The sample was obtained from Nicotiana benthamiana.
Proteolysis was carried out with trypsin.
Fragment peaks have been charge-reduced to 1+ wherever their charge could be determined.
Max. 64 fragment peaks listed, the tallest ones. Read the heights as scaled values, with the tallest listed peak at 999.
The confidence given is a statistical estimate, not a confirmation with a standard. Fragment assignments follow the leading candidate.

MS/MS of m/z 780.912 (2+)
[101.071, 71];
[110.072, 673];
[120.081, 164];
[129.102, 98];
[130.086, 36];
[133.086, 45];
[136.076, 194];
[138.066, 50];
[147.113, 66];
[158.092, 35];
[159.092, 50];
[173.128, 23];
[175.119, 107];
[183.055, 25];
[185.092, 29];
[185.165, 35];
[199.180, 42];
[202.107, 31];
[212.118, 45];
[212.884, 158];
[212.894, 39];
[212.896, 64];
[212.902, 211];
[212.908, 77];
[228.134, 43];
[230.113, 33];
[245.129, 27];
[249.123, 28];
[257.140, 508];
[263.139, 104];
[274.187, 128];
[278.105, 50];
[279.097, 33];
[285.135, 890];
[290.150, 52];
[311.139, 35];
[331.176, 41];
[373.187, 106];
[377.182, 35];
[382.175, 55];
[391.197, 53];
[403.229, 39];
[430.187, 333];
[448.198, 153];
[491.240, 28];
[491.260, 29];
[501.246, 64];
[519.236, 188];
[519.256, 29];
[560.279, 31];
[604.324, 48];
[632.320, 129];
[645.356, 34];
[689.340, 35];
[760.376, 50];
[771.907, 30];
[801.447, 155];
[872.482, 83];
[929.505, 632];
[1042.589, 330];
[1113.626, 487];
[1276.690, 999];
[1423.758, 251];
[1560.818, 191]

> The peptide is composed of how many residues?
The peptide is 14 residues long.

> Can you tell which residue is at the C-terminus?
Arginine (R)

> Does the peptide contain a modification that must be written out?
None.

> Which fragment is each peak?
y1 +R at 175.119 | y2 +V at 274.187 | y3 +E at 403.229 | y5 +IE at 645.356 | y7 +GV at 801.447 | y8 +A at 872.482 | y9 +G at 929.505 | y10 +L at 1042.589 | y11 +A at 1113.626 | y12 +Y at 1276.690 | y13 +F at 1423.758 | b2 +HF at 285.135 | b3 +Y at 448.198 | b4 +A at 519.236 | b5 +L at 632.320 | b6 +G at 689.340 | b7 +A at 760.376 | y1-NH3 at 158.092 | b3-H2O at 430.187 | a2 at 257.140 | a4 at 491.240 | a5 at 604.324 | parent-H2O++ at 771.907 | parent at 1560.818 | internal-AGV at 228.134 | internal-FY at 311.139 | internal-FYA at 382.175 | H immonium at 110.072 | F immonium at 120.081 | Y immonium at 136.076

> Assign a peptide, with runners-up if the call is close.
{"HFYALGAGVIEEVR": "secure, 99%"}

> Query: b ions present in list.
b2, b3, b4, b5, b6 and b7.